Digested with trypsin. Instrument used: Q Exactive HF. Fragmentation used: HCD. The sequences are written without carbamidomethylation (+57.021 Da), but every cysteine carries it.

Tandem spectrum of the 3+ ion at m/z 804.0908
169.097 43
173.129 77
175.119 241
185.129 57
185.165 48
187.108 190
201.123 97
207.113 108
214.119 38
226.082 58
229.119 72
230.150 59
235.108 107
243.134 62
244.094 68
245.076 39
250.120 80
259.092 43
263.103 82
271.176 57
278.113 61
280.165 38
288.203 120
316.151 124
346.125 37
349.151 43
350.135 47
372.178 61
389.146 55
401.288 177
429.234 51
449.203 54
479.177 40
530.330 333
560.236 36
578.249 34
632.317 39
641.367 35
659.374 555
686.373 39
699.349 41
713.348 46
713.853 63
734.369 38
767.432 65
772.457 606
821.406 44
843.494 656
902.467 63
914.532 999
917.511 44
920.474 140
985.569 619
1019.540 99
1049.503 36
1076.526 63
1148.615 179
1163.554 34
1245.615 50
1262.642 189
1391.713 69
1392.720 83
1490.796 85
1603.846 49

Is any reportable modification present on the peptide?
Modifications to report: none.

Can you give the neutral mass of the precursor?
Result 2409.251 Da; calc: (m/z − 1.00728) × 3.

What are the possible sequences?
VSFDETKLVENYAAALEEILR 99%

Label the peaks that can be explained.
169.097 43 b2-H2O
173.129 77 n/a
175.119 241 y1
185.129 57 AL internal
185.165 48 n/a
187.108 190 b2
201.123 97 VE-CO internal
207.113 108 SF-CO internal
214.119 38 AAA internal
226.082 58 EN-H2O internal
229.119 72 VE internal
230.150 59 TK internal
235.108 107 SF internal
243.134 62 LE internal
244.094 68 EN internal
245.076 39 DE internal
250.120 80 NY-CO internal
259.092 43 EE internal
263.103 82 FD internal
271.176 57 y2-NH3
278.113 61 NY internal
280.165 38 n/a
288.203 120 y2
316.151 124 n/a
346.125 37 DET internal
349.151 43 NYA internal
350.135 47 SFD internal
372.178 61 LEE internal
389.146 55 n/a
401.288 177 y3
429.234 51 n/a
449.203 54 b4
479.177 40 SFDE internal
530.330 333 y4
560.236 36 b5-H2O
578.249 34 b5
632.317 39 n/a
641.367 35 y5-H2O
659.374 555 y5
686.373 39 n/a
699.349 41 n/a
713.348 46 b12++
713.853 63 b12++ iso1
734.369 38 n/a
767.432 65 n/a
772.457 606 y6
821.406 44 n/a
843.494 656 y7
902.467 63 b8-H2O
914.532 999 y8
917.511 44 n/a
920.474 140 b8
985.569 619 y9
1019.540 99 b9
1049.503 36 n/a
1076.526 63 n/a
1148.615 179 n/a
1163.554 34 n/a
1245.615 50 n/a
1262.642 189 n/a
1391.713 69 y12
1392.720 83 y12 iso1
1490.796 85 y13
1603.846 49 n/a

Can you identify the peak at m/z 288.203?
Ion: y2. m/z: 288.203. Corresponds to the last 2 residues (LR), charge 1+.